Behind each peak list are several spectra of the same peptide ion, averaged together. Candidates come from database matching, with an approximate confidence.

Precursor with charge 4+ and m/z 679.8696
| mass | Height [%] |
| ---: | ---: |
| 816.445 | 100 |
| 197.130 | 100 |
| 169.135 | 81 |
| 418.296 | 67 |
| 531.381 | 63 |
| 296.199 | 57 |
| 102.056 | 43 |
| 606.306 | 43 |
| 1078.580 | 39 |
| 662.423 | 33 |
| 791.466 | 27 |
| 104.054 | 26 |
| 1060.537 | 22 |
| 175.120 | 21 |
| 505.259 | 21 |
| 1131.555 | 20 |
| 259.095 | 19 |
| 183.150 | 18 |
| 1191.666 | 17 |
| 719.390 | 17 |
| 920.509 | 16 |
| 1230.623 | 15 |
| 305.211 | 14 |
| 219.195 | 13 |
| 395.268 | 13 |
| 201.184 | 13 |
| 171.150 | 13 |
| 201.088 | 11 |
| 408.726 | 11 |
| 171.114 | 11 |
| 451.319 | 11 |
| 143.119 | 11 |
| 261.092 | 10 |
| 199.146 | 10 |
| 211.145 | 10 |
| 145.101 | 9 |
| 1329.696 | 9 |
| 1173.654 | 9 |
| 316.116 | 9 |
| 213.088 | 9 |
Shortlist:
  [iTRAQ8plex]-LLMEETGIPVVVAEDPLTC[Carbamidomethyl]VAR (secure, 99%)
Modifications: an iTRAQ 8-plex tag on the N-terminus and carbamidomethylation on C19 | Elemental formula: C112[13C]7H202N29[15N]O37S2 | Theoretical neutral mass: 2715.4494 Da | Intensity explained: 94% | Bonds covered: 15 of 21 | From protein: Cell shape-determining protein MreB (mreB, P0A9X4) | Protein positions: 306-327 | Organism: Escherichia coli
Identified fragments: 816.445 = y7 | 197.130 = int. PV | 169.135 = int. PV-CO | 418.296 = b1 | 531.381 = b2 | 296.199 = int. PVV | 102.056 = immonium E | 606.306 = y5 | 1078.580 = b7 | 662.423 = b3 | 791.466 = b4 | 104.054 = immonium M | 175.120 = y1 | 505.259 = y4 | 1131.555 = y10 | 259.095 = int. EE | 183.150 = int. IP-CO | 1191.666 = b8 | 719.390 = y6 | 920.509 = b5 | 1230.623 = y11 | 305.211 = cleaved tag | 395.268 = int. PVVV | 171.150 = int. VV-CO | 201.088 = int. AE | 408.726 = y7^2 | 171.114 = int. GI | 143.119 = int. GI-CO | 261.092 = int. ME | 199.146 = int. VV | 211.145 = int. IP | 1329.696 = y12 | 1173.654 = b8-H2O | 316.116 = int. AED | 213.088 = int. DP

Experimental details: Origin (species): Escherichia coli. Fragmentation method: HCD.